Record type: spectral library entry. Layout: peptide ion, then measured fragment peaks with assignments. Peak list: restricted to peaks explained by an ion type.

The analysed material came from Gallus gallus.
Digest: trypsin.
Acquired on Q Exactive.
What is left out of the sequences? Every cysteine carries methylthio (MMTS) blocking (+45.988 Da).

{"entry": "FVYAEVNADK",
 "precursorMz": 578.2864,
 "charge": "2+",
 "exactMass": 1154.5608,
 "ms2": [[102.05,4,"Imm-E"],[120.08,100,"Imm-F"],[136.08,33,"Imm-Y"],[147.11,11,"y(1)"],[214.12,3,"int. VN"],[219.15,72,"a(2)"],[262.14,6,"y(2)"],[333.18,8,"y(3)"],[343.16,2,"int. EVN"],[364.15,11,"int. YAE"],[430.20,4,"y(4)-NH3"],[447.22,16,"y(4)"],[463.22,3,"int. VYAE"],[546.29,12,"y(5)"],[657.32,3,"y(6)-H2O"],[675.33,13,"y(6)"],[746.37,21,"y(7)"],[892.41,3,"y(8)-NH3"],[909.43,36,"y(8)"],[1008.50,3,"y(9)"]]}
Assignment confidence: 99%

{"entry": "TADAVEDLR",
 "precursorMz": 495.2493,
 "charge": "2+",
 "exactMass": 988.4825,
 "ms2": [[145.10,100,"a(2)"],[175.12,41,"y(1)"],[258.12,10,"y(4)-NH3++"],[271.18,8,"y(2)-NH3"],[359.16,5,"b(4)"],[403.23,5,"y(3)"],[532.27,20,"y(4)"],[631.34,26,"y(5)"],[702.38,32,"y(6)"],[817.40,68,"y(7)"],[888.44,5,"y(8)"]]}
Assignment confidence: 99%

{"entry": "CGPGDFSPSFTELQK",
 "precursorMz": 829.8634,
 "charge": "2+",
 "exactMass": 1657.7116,
 "ms2": [[102.05,6,"Imm-E"],[120.08,25,"Imm-F"],[147.11,20,"y(1)"],[212.10,10,"int. GPG"],[270.11,65,"int. PGD"],[275.17,11,"y(2)"],[327.13,27,"int. GPGD"],[417.18,9,"int. PGDF"],[433.21,5,"int. PSFT"],[447.19,3,"int. DFSP"],[504.21,10,"int. PGDFS"],[517.30,11,"y(4)"],[562.25,14,"int. PSFTE"],[618.35,15,"y(5)"],[675.34,10,"int. PSFTEL"],[717.85,7,"y(13)-H2O++"],[726.85,25,"y(13)++"],[746.36,4,"y(14)-H2O++"],[765.42,8,"y(6)"],[852.45,11,"y(7)"],[931.49,8,"y(8)-H2O"],[949.50,100,"y(8)"],[1036.53,54,"y(9)"],[1183.60,30,"y(10)"],[1298.62,14,"y(11)"],[1355.65,20,"y(12)"]]}
Assignment confidence: 99%

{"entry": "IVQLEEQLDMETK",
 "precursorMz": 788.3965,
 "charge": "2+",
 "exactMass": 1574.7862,
 "ms2": [[101.07,40,"Imm-Q"],[104.05,7,"Imm-M"],[147.11,16,"y(1)"],[185.16,100,"a(2)"],[213.16,70,"b(2)"],[248.16,14,"y(2)"],[359.19,7,"y(3)-H2O"],[371.19,7,"int. QLE"],[377.21,5,"y(3)"],[508.24,14,"y(4)"],[623.27,17,"y(5)"],[673.32,23,"y(11)-H2O++"],[779.89,12,"prec-NH3++"],[864.42,10,"y(7)"],[975.45,10,"y(8)-H2O"],[993.46,16,"y(8)"],[1104.50,9,"y(9)-H2O"],[1122.50,24,"y(9)"],[1235.58,31,"y(10)"],[1346.61,10,"y(11)-NH3"]]}
Assignment confidence: 99%

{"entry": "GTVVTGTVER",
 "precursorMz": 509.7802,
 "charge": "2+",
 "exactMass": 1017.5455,
 "ms2": [[141.07,9,"b(2)-H2O"],[159.08,14,"b(2)"],[175.12,29,"y(1)"],[201.12,12,"int. TV"],[240.13,62,"b(3)-H2O"],[258.14,17,"b(3)"],[304.16,3,"y(2)"],[357.21,3,"b(4)"],[359.19,4,"int. VTGT"],[372.21,2,"y(7)-H2O++"],[386.20,3,"y(3)-NH3"],[403.23,3,"y(3)"],[440.25,2,"b(5)-H2O"],[458.26,2,"b(5)"],[504.28,6,"y(4)"],[515.29,1,"b(6)"],[561.30,42,"y(5)"],[662.35,100,"y(6)"],[743.40,6,"y(7)-H2O"],[761.41,63,"y(7)"],[860.48,11,"y(8)"]]}
Assignment confidence: 99%

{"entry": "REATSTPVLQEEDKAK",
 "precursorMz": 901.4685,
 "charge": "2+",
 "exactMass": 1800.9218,
 "ms2": [[129.10,83,"y(1)-H2O"],[147.11,12,"y(1)"],[200.14,14,"y(2)-H2O"],[218.15,51,"y(2)"],[244.13,25,"int. DK"],[346.24,46,"y(3)"],[461.27,23,"y(4)"],[545.27,7,"b(5)"],[590.32,14,"y(5)"],[646.32,50,"b(6)"],[719.36,14,"y(6)"],[819.41,43,"b(15)-H2O++"],[828.41,99,"b(15)++"],[842.44,50,"b(8)"],[847.41,10,"y(7)"],[892.46,100,"prec-H2O++"],[927.52,17,"a(9)"],[955.52,48,"b(9)"],[960.50,10,"y(8)"],[1083.58,35,"b(10)"],[1156.62,21,"y(10)"],[1212.62,25,"b(11)"],[1341.67,29,"b(12)"],[1456.69,69,"b(13)"],[1584.78,11,"b(14)"]]}
Assignment confidence: 99%